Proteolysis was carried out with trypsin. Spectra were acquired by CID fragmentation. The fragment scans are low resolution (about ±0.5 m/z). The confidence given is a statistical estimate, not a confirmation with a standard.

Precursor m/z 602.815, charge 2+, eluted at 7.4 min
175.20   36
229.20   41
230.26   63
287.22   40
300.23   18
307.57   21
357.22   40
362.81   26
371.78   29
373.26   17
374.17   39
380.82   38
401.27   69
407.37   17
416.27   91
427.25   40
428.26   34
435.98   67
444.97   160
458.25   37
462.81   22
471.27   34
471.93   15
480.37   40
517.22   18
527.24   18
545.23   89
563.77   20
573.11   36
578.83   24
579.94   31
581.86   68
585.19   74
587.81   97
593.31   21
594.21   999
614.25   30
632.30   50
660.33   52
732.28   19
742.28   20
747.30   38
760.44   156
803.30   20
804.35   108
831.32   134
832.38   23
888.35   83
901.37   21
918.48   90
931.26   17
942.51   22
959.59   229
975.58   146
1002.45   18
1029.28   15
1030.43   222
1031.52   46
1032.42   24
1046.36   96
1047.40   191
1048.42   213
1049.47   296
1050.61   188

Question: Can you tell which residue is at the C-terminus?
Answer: The residue is arginine (R).

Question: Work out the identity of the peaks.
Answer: y_1 +R 175.20 | y_4 +GAA 374.17 | y_7 +SQA 660.33 | y_8 +S 747.30 | y_9 +G 804.35 | y_10 +N 918.48 | b_2 +(+229.16)-GN 401.27 | b_3 +G 458.25 | b_4 +S 545.23 | b_5 +S 632.30 | b_6 +Q 760.44 | b_7 +A 831.32 | b_8 +G 888.35 | b_9 +A 959.59 | b_10 +A 1030.43 | y_2-NH3 229.20 | y_4-NH3 357.22 | y_5-H2O 427.25 | y_10-NH3 901.37 | b_4-H2O 527.24 | b_5-H2O 614.25 | b_9-NH3 942.51 | precursor-H2O^2 594.21 | b_7 M+1 832.38 | b_10 M+1 1031.52

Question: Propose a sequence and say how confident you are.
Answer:
* (+229.16)-GNGSSQAGAAR 0.99

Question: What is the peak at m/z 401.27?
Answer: The ion b_2 accounts for m/z 401.27: the first 2 residues (GN), charge 1+.

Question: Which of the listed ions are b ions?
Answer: b2, b3, b4, b5, b6, b7, b8, b9 and b10.

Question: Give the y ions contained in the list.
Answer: y1, y4, y7, y8, y9 and y10.

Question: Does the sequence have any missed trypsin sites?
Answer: No missed cleavages.